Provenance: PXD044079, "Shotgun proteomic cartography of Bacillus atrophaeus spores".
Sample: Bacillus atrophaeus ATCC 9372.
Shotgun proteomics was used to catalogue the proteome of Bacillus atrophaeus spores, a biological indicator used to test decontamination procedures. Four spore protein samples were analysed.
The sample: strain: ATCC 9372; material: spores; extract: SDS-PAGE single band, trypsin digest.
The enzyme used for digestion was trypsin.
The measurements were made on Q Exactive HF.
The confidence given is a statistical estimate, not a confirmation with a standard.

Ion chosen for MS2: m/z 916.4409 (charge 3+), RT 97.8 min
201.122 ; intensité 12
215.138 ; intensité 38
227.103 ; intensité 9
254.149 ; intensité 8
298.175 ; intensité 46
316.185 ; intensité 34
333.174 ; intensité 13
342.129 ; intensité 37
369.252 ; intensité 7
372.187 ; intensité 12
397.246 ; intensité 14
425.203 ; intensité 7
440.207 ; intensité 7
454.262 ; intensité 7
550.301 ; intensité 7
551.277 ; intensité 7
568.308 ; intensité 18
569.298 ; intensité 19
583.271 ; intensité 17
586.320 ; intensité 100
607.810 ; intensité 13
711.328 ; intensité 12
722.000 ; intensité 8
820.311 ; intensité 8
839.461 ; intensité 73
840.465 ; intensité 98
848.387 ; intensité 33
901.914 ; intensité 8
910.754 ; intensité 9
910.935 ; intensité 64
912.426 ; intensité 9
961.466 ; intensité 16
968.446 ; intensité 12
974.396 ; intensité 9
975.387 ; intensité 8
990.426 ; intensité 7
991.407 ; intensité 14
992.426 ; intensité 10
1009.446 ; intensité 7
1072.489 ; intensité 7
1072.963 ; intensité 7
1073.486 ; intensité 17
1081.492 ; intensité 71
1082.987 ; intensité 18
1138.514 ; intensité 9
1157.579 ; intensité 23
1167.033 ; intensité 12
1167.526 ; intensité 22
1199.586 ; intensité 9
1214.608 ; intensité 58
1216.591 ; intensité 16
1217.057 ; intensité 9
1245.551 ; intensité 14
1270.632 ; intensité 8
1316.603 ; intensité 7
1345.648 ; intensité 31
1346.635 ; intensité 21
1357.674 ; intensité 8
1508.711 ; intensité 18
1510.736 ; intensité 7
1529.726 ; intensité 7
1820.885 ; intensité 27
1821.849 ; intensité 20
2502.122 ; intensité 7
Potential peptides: {"TLTVGNPEDPNTYMGPVIHQASYDK": "99%"}
Modifications: none | Molecular formula: C120H183N31O41S | Calculated monoisotopic mass: 2746.2908 Da | Share of listed intensity explained: 64% | Source protein: 1-pyrroline-5-carboxylate dehydrogenase (rocA, A0ABM5LUC8) | Position in protein: 346-370 | Species: Bacillus atrophaeus | Order not fixed by the main ion series: T1-L2, P7-E8, P10-T12, P16-V17, A21-S22, Y23-K25
Fragment matches:
201.122 ; intensité 12 = int(TV)
215.138 ; intensité 38 = b2
227.103 ; intensité 9 = int(PE)
254.149 ; intensité 8 = int(GPV)
298.175 ; intensité 46 = b3-H2O
316.185 ; intensité 34 = b3
333.174 ; intensité 13 = unassigned
342.129 ; intensité 37 = int(PED)
369.252 ; intensité 7 = unassigned
372.187 ; intensité 12 = int(TVGN)
397.246 ; intensité 14 = b4-H2O
425.203 ; intensité 7 = y3
440.207 ; intensité 7 = unassigned
454.262 ; intensité 7 = b5-H2O
550.301 ; intensité 7 = unassigned
551.277 ; intensité 7 = unassigned
568.308 ; intensité 18 = b6-H2O
569.298 ; intensité 19 = b6-NH3
583.271 ; intensité 17 = y5
586.320 ; intensité 100 = b6
607.810 ; intensité 13 = y11++
711.328 ; intensité 12 = y6
722.000 ; intensité 8 = unassigned
820.311 ; intensité 8 = unassigned
839.461 ; intensité 73 = unassigned
840.465 ; intensité 98 = unassigned
848.387 ; intensité 33 = y7
901.914 ; intensité 8 = y16-H2O++
910.754 ; intensité 9 = precursor-NH3+++
910.935 ; intensité 64 = y16++
912.426 ; intensité 9 = unassigned
961.466 ; intensité 16 = y8
968.446 ; intensité 12 = y17++
974.396 ; intensité 9 = unassigned
975.387 ; intensité 8 = unassigned
990.426 ; intensité 7 = unassigned
991.407 ; intensité 14 = unassigned
992.426 ; intensité 10 = unassigned
1009.446 ; intensité 7 = unassigned
1072.489 ; intensité 7 = y19-H2O++
1072.963 ; intensité 7 = y19-NH3++
1073.486 ; intensité 17 = unassigned
1081.492 ; intensité 71 = y19++
1082.987 ; intensité 18 = unassigned
1138.514 ; intensité 9 = y20++
1157.579 ; intensité 23 = y10
1167.033 ; intensité 12 = y21++
1167.526 ; intensité 22 = y21++ isotope
1199.586 ; intensité 9 = unassigned
1214.608 ; intensité 58 = y11
1216.591 ; intensité 16 = unassigned
1217.057 ; intensité 9 = unassigned
1245.551 ; intensité 14 = unassigned
1270.632 ; intensité 8 = unassigned
1316.603 ; intensité 7 = unassigned
1345.648 ; intensité 31 = y12
1346.635 ; intensité 21 = unassigned
1357.674 ; intensité 8 = unassigned
1508.711 ; intensité 18 = y13
1510.736 ; intensité 7 = unassigned
1529.726 ; intensité 7 = unassigned
1820.885 ; intensité 27 = y16
1821.849 ; intensité 20 = unassigned
2502.122 ; intensité 7 = unassigned